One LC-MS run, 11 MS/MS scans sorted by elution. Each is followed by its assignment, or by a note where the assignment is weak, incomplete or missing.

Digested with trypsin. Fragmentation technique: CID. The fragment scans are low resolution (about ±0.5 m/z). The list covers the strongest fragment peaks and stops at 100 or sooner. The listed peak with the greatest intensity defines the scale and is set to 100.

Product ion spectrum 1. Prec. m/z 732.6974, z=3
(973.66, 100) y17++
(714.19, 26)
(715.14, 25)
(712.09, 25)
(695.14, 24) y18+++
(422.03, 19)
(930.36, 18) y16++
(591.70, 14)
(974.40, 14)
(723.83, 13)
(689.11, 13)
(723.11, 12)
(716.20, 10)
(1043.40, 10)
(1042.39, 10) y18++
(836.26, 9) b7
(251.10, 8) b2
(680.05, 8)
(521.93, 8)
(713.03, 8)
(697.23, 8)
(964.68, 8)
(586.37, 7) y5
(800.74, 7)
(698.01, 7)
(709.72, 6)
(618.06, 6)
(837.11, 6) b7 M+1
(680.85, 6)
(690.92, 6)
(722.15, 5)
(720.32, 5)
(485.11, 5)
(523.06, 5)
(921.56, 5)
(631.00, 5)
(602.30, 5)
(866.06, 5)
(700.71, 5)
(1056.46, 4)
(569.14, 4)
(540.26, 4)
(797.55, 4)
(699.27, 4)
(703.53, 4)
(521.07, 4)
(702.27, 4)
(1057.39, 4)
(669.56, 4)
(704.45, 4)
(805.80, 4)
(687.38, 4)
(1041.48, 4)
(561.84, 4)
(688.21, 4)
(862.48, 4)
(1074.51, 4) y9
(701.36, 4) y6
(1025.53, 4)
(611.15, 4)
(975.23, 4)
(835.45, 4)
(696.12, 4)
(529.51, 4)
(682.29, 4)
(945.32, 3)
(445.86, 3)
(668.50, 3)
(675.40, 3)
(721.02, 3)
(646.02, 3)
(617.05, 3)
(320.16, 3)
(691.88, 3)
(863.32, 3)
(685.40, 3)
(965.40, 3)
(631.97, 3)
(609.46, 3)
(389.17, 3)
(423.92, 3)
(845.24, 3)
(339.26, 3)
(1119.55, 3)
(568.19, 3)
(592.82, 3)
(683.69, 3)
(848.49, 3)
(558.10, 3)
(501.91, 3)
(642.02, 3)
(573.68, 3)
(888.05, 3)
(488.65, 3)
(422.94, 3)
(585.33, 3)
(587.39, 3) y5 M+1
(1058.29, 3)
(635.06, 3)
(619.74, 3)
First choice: IHSQIQEASQEEDDTPLKK
Conf.: 0.99
Next best: nothing close
Calculated mass: 2195.0706 Da
Backbone bonds with an ion: 7 of 18
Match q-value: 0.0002
Precursor neutral mass: 2195.070 Da

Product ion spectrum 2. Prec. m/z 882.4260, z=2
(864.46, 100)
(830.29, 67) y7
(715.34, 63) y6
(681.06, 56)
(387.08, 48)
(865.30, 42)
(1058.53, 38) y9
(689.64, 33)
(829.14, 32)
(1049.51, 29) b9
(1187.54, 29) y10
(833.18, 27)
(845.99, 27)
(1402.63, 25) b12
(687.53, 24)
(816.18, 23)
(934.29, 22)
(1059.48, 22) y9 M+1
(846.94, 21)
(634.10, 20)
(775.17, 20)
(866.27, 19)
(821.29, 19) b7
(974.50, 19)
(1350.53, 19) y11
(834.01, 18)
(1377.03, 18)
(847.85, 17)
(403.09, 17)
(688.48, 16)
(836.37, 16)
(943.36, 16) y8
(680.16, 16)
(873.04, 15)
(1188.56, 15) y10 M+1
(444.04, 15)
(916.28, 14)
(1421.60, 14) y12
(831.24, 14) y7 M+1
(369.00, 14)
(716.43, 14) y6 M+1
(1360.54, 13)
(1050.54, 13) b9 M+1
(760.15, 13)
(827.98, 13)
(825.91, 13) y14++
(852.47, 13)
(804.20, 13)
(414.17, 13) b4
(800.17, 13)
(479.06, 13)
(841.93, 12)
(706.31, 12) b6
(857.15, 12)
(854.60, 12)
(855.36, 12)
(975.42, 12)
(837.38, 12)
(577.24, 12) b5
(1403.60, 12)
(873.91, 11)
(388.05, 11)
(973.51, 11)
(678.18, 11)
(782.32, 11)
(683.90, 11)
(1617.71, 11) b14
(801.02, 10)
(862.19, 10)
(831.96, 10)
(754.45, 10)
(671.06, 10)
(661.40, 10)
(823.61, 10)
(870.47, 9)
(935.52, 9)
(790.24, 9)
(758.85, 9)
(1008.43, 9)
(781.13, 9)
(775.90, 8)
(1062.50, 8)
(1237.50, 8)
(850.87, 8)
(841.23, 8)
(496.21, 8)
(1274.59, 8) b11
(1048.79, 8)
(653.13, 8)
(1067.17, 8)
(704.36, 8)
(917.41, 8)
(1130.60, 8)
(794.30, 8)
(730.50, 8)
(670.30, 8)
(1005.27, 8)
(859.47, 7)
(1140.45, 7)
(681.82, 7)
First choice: ITQAYEDIDPQQSQK
Conf.: 0.99
Next best: nothing close
Calculated mass: 1762.8374 Da
Backbone bonds with an ion: 11 of 14
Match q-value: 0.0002
Precursor neutral mass: 1762.837 Da

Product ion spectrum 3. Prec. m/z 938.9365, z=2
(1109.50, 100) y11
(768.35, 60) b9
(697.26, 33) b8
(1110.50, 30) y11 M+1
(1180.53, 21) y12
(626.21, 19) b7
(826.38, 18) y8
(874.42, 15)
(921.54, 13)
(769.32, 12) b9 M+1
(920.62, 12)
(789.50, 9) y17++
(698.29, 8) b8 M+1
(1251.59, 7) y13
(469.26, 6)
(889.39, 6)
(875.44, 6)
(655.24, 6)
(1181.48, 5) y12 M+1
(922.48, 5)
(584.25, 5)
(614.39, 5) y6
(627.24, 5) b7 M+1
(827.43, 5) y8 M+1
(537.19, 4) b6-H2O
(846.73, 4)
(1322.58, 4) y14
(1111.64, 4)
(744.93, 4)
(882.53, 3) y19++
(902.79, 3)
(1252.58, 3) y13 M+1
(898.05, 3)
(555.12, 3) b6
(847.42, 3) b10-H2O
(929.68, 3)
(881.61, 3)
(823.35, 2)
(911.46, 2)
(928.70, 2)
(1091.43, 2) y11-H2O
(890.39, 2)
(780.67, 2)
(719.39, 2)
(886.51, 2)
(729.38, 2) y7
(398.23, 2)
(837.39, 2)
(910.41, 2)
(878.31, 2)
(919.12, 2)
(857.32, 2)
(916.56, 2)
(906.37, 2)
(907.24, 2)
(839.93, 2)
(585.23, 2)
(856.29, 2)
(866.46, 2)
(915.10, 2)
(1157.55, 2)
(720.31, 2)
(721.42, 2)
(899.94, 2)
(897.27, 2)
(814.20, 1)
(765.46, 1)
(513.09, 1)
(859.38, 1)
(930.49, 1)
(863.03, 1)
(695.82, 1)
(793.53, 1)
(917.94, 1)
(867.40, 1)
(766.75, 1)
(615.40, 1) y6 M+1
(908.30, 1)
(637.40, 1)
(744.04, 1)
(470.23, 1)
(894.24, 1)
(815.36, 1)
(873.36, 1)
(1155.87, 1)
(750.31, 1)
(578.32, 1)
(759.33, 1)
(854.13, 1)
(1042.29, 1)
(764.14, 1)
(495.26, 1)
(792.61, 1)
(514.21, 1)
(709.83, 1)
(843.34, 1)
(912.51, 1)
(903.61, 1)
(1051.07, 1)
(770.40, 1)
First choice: (+42.01)-AADPSAAAAPADPDGPDAVR
Conf.: 0.99
Next best: nothing close
Calculated mass: 1875.8599 Da
Backbone bonds with an ion: 9 of 19
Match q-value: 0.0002
Precursor neutral mass: 1875.858 Da

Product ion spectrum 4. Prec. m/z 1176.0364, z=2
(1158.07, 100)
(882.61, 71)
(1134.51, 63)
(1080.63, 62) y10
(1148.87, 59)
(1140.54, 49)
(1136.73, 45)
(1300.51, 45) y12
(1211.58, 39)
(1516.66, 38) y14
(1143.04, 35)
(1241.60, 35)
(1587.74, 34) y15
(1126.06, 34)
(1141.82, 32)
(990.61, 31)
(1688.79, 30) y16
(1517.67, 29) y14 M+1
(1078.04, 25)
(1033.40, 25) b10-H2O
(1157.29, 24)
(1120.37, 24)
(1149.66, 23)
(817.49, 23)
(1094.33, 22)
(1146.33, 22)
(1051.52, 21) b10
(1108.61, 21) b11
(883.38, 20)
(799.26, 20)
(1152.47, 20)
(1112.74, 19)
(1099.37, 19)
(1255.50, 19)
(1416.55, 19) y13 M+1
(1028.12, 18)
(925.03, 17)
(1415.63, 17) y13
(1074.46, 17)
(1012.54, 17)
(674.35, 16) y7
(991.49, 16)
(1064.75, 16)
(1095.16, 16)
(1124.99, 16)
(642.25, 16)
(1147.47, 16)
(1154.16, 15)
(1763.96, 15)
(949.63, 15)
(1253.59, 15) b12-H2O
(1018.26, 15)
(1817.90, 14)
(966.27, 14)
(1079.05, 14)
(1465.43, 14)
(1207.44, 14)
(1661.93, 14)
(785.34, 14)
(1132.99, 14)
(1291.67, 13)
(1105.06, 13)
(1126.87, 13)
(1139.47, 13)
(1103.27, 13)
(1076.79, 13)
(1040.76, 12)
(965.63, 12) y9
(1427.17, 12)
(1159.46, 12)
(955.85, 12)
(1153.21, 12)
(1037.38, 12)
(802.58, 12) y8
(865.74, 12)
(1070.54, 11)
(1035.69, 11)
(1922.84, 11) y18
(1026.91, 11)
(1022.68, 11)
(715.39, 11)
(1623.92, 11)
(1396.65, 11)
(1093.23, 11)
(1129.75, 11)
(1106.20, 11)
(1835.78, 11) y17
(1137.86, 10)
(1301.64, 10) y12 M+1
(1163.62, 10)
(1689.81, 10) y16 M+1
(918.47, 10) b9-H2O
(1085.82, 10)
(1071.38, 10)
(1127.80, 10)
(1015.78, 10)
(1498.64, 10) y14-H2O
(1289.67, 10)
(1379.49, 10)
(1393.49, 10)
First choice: EGLESFTATDGYDYQGGSNVLK
Conf.: 0.99
Next best: nothing close
Calculated mass: 2350.0601 Da
Backbone bonds with an ion: 12 of 21
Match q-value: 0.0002
Precursor neutral mass: 2350.058 Da

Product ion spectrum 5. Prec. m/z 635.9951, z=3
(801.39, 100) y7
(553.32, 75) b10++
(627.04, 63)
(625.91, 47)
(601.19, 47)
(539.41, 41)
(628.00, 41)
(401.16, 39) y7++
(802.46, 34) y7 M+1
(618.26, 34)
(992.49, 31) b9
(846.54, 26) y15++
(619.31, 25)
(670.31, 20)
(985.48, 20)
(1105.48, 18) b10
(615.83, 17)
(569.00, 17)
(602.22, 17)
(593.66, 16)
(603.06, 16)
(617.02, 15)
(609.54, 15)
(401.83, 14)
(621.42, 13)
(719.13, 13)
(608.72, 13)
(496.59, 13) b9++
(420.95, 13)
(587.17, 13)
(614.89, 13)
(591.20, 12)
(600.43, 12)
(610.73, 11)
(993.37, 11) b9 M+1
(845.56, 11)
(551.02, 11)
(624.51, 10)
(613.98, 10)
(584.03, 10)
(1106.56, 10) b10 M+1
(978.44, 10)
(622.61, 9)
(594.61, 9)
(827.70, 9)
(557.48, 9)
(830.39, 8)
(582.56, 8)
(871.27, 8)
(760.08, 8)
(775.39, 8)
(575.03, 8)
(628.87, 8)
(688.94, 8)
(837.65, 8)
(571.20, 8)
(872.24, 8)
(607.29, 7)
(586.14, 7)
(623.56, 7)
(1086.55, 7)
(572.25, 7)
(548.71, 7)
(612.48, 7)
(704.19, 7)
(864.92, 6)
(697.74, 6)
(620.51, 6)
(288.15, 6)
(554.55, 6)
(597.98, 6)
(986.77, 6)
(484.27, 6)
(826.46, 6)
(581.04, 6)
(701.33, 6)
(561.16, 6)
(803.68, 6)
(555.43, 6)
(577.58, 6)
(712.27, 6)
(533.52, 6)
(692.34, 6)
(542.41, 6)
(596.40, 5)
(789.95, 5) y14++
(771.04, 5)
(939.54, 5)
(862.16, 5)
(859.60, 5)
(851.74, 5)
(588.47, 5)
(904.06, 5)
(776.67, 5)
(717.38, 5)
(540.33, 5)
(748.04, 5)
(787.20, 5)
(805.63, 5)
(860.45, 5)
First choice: TILASETM(+15.99)EIPEEVTVK
Conf.: 0.90
Next best: nothing close
Calculated mass: 1904.9653 Da
Backbone bonds with an ion: 4 of 16
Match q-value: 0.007
Precursor neutral mass: 1904.963 Da

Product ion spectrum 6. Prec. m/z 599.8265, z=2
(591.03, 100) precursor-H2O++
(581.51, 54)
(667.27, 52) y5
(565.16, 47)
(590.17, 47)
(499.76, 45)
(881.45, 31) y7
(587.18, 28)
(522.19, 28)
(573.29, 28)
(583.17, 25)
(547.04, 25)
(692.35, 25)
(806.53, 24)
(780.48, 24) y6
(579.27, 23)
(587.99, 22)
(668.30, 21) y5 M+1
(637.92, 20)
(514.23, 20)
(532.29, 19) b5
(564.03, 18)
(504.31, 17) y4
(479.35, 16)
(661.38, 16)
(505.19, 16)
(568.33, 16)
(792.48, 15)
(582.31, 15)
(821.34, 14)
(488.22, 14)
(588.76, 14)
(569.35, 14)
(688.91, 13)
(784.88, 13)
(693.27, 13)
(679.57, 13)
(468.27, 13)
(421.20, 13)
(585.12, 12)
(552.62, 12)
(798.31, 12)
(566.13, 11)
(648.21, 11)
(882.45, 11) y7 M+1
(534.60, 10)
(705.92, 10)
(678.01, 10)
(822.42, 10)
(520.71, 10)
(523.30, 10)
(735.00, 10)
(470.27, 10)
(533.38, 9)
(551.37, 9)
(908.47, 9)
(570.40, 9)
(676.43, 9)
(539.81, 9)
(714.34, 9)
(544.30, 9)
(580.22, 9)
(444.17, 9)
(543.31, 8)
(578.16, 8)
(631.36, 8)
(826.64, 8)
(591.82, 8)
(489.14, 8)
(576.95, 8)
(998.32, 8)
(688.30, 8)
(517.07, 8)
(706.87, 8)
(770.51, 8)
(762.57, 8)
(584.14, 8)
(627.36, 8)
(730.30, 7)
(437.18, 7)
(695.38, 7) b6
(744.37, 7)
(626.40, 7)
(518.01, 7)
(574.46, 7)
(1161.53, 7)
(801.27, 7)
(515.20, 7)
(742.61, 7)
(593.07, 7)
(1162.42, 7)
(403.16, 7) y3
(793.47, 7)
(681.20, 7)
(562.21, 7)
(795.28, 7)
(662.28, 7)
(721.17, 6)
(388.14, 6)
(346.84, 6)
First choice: FGLTLYTLDR
Conf.: 0.99
Next best: nothing close
Calculated mass: 1197.6394 Da
Backbone bonds with an ion: 5 of 9
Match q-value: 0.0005
Precursor neutral mass: 1197.638 Da

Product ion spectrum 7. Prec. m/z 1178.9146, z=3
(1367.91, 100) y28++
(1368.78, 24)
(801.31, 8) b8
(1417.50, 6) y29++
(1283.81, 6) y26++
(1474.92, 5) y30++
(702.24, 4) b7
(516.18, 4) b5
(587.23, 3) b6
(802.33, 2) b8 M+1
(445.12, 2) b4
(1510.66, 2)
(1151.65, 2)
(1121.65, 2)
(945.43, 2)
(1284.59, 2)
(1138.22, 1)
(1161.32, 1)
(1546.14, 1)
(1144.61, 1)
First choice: (+42.01)-STDVAADVPAPEVEVTADPVVETTAEAAAGDAKPAK
Conf.: 0.60
Next best: nothing close
Precursor neutral mass: 3533.722 Da

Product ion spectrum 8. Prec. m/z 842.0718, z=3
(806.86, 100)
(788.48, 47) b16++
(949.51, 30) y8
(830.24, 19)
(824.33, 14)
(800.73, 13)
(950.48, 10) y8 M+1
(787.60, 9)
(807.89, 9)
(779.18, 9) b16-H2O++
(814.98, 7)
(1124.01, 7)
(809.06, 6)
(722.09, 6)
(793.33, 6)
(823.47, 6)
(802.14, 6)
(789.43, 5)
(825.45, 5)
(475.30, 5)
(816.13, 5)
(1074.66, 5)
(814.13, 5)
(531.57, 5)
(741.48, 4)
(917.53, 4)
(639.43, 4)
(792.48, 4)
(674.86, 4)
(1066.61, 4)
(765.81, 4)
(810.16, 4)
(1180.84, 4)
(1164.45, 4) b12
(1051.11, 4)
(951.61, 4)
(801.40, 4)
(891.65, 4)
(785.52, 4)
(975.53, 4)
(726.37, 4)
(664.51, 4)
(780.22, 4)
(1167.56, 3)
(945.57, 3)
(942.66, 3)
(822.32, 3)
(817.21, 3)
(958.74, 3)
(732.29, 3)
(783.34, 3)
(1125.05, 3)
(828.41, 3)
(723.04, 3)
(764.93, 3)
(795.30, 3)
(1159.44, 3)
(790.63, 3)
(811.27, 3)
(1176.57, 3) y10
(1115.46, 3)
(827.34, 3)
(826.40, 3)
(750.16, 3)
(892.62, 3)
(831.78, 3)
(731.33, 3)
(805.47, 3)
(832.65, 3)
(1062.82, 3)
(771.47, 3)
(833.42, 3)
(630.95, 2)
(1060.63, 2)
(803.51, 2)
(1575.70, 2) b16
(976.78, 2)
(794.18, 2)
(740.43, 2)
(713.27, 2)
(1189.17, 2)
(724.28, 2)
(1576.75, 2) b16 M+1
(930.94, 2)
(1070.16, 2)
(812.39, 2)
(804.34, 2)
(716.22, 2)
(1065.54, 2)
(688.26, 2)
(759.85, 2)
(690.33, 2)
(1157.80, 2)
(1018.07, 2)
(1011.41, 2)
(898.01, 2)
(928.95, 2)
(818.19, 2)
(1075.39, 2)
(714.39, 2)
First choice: EAFGSGNAEEGDLANLPYLQAVMK
Conf.: 0.90
Next best: nothing close
Calculated mass: 2523.1952 Da
Backbone bonds with an ion: 3 of 23
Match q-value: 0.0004
Precursor neutral mass: 2523.194 Da

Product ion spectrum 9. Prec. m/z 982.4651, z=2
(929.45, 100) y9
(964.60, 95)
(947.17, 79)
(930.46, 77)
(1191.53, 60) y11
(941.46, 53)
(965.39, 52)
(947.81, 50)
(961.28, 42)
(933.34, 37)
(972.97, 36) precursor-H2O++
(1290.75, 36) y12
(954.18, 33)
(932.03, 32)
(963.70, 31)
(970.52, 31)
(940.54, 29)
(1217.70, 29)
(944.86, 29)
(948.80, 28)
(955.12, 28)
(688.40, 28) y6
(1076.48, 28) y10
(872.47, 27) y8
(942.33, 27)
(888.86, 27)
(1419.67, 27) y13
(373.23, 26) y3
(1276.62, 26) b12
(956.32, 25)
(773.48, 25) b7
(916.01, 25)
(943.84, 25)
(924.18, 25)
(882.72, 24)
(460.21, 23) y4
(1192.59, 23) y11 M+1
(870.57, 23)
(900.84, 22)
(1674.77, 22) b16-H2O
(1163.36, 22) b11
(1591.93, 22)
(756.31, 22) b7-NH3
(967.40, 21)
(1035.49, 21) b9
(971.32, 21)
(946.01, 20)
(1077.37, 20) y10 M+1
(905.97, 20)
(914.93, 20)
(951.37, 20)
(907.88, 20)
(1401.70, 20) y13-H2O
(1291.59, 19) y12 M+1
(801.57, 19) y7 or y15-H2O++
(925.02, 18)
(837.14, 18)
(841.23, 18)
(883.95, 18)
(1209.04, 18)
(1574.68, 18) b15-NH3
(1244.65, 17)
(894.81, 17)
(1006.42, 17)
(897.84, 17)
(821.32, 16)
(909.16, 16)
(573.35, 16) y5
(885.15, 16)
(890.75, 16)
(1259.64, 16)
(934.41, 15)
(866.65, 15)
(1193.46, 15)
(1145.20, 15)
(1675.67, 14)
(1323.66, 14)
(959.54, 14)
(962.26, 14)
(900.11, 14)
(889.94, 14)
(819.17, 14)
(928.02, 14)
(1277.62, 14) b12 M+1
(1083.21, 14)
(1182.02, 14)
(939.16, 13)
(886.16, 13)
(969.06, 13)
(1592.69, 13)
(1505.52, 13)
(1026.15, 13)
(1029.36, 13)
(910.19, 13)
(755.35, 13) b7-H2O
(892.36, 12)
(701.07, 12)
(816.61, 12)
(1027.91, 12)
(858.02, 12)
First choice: DDNSLEVDFGALDLSTPR
Conf.: 0.99
Next best: nothing close
Calculated mass: 1962.9171 Da
Backbone bonds with an ion: 11 of 17
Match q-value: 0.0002
Precursor neutral mass: 1962.916 Da

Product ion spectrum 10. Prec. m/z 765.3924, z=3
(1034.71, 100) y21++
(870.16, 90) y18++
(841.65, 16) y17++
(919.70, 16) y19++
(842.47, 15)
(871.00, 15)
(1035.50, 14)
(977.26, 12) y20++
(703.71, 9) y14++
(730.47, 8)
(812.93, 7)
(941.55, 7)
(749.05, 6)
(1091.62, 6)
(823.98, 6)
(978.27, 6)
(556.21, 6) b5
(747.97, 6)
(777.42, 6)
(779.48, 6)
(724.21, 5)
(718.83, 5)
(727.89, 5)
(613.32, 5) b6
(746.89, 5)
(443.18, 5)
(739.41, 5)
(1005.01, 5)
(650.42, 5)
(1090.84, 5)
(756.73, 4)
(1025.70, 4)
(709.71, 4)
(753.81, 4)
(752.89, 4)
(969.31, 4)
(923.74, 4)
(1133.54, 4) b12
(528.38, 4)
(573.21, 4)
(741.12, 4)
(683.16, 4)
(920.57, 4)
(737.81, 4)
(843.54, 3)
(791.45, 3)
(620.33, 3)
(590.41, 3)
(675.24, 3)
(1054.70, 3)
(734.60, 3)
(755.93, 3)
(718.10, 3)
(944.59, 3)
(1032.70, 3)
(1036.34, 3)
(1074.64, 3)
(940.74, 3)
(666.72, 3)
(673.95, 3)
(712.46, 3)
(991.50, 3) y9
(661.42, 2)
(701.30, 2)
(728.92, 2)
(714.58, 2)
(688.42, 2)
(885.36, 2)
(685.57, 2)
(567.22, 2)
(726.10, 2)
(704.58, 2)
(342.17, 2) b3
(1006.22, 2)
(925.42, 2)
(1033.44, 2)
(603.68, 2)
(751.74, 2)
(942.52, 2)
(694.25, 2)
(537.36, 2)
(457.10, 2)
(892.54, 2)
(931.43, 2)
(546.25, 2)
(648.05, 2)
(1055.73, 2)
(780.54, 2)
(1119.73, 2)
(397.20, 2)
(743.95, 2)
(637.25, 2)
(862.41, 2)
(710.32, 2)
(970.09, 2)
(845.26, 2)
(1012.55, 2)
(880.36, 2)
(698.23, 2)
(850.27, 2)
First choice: ILDDVGGAFGMGAVGGSVFHFLK
Conf.: 0.99
Next best: nothing close
Calculated mass: 2293.1565 Da
Backbone bonds with an ion: 8 of 22
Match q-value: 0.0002
Precursor neutral mass: 2293.155 Da

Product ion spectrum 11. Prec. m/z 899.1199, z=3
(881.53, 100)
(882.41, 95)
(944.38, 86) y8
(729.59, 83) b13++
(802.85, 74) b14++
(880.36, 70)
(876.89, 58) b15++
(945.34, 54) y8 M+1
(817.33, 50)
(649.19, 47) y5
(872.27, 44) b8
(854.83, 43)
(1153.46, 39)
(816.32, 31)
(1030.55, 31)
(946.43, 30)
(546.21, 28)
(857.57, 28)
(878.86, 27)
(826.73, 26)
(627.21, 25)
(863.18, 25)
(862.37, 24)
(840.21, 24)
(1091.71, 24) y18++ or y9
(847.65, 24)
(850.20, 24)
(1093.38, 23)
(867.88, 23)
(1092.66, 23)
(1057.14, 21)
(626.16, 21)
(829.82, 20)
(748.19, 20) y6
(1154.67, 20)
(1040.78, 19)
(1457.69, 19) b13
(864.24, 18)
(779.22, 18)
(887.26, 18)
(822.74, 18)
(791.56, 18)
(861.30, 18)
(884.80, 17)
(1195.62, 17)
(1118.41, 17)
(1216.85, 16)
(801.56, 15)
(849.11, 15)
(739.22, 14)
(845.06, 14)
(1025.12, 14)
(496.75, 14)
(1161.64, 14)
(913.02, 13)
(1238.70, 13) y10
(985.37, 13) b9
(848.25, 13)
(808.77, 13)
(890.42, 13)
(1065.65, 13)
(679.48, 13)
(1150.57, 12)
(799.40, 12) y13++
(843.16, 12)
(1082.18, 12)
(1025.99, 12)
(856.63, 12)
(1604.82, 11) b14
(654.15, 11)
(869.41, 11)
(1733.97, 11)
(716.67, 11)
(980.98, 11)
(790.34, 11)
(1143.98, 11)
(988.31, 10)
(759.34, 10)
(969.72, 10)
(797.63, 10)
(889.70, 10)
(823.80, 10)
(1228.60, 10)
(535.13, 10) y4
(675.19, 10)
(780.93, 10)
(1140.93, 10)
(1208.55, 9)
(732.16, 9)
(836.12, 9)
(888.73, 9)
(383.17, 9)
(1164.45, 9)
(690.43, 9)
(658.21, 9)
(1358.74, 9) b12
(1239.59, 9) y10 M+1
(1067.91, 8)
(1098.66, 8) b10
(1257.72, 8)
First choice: LVTLSDQDILEMVFFPVVNEAC(+57.02)R
Conf.: 0.99
Next best: nothing close
Calculated mass: 2694.3397 Da
Backbone bonds with an ion: 10 of 22
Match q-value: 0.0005
Precursor neutral mass: 2694.338 Da